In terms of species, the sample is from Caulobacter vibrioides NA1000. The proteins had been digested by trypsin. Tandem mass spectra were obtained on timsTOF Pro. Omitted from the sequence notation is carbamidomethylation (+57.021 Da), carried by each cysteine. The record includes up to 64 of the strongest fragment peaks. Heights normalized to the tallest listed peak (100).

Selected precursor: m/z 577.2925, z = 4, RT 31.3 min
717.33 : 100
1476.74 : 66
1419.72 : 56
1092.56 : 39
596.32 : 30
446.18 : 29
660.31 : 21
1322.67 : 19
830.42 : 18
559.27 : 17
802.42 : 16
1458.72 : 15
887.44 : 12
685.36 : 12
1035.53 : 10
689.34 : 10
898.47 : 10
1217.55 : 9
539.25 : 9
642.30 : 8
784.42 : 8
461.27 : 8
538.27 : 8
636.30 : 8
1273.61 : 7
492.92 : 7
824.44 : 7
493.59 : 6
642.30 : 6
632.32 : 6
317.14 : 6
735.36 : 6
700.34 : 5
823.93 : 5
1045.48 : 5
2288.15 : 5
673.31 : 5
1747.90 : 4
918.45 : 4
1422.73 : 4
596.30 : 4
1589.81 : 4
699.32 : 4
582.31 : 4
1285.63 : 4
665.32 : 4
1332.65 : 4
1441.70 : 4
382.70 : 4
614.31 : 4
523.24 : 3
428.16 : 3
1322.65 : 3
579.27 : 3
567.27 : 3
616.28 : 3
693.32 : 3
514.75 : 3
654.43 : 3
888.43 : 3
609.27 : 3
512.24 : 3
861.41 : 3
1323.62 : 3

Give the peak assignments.
b(2) (317.14) | b(3) (446.18) | y(4) (461.27) | y(14)^3 (492.92) | y(10)-NH3^2 (538.27) | b(4) (559.27) | y(11)^2 (596.32) | a(5) (632.32) | b(12)^2 (636.30) | b(5)-H2O (642.30) | b(5) (660.31) | y(6) (685.36) | a(6) (689.34) | b(6)-H2O (699.32) | b(6) (717.33) | y(7) (784.42) | a(7) (802.42) | y(16)^2 (823.93) | y(16)^2 M+1 (824.44) | b(7) (830.42) | b(8) (887.44) | y(8) (898.47) | y(9) (1035.53) | y(10) (1092.56) | y(12) (1322.67) | y(13) (1419.72) | y(14)-H2O (1458.72) | y(14) (1476.74) | y(15) (1589.81) | y(17) (1747.90)

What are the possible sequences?
RCELTGIGPMVGHNVSHSNIK
How sure: confident, 99%

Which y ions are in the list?
y4, y6, y7, y8, y9, y10, y11, y12, y13, y14, y15, y16 and y17.

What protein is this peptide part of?
Large ribosomal subunit protein bL28 (rpmB, B8H0R5), residues 4 to 24.

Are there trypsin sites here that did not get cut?
Uncut after R1; total 1.